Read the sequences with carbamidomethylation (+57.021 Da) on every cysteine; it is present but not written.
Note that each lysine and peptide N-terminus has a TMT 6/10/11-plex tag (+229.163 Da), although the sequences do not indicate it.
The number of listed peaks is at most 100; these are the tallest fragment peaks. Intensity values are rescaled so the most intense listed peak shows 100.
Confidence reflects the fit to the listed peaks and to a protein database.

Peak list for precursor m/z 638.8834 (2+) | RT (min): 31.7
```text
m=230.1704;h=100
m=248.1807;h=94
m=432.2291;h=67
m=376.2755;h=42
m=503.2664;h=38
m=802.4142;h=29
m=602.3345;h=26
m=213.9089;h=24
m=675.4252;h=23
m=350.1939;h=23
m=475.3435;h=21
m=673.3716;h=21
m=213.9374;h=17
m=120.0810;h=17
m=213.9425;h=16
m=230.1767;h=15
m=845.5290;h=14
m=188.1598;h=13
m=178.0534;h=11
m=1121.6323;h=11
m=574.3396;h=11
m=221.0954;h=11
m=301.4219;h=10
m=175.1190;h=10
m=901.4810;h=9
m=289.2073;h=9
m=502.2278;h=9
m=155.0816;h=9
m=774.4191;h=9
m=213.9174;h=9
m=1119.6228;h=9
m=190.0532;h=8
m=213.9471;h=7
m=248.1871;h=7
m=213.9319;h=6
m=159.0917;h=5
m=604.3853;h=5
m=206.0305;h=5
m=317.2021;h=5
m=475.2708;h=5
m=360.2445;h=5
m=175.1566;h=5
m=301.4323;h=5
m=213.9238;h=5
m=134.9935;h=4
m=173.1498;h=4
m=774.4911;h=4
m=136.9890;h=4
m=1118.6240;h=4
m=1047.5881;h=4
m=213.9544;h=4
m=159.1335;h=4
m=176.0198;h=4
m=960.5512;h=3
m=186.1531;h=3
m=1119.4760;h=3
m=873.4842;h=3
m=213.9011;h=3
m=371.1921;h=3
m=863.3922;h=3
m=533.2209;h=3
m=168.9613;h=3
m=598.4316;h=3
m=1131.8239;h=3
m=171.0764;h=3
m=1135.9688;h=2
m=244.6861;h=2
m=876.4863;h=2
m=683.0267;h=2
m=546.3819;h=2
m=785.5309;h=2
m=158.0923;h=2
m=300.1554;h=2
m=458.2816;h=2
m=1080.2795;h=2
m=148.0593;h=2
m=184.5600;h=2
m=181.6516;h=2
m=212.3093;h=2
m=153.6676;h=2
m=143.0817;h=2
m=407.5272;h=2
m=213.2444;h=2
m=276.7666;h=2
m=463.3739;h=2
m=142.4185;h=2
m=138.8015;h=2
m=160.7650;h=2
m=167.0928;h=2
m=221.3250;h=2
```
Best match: SDAVAEVK
Chance of being right: 99%
Modifications: only the fixed ones
Chemical formula: C50[13C]8H99N11[15N]2O18
Matched intensity: 49%
Cleavages seen: 7 of 7
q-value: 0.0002
Residues the ladder does not order: none
Annotation:
230.1704 intact tag
289.2073 a1
300.1554 VAE internal
317.2021 b1
371.1921 AVAE internal
376.2755 y1
432.2291 b2
475.2708 a3
475.3435 y2
503.2664 b3
574.3396 a4
602.3345 b4
604.3853 y3
673.3716 b5
675.4252 y4
774.4191 a6
774.4911 y5
802.4142 b6
845.5290 y6
873.4842 a7
901.4810 b7
960.5512 y7

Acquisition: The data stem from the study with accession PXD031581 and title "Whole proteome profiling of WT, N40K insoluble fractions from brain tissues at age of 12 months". Biological source: Mus musculus. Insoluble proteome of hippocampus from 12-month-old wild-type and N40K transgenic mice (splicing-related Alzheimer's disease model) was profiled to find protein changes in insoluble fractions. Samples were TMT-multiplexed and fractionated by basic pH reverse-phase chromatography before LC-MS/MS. Experimental condition: run type: fraction series; material: hippocampus; time: 12 months of age; extract: RIPA-insoluble fraction (8 M urea, 2% SDS); tmt mix: wild type and N40K transgenic; fraction: 30. Cleaved with trypsin. Acquisition details: instrument Q Exactive HF, fragmentation HCD.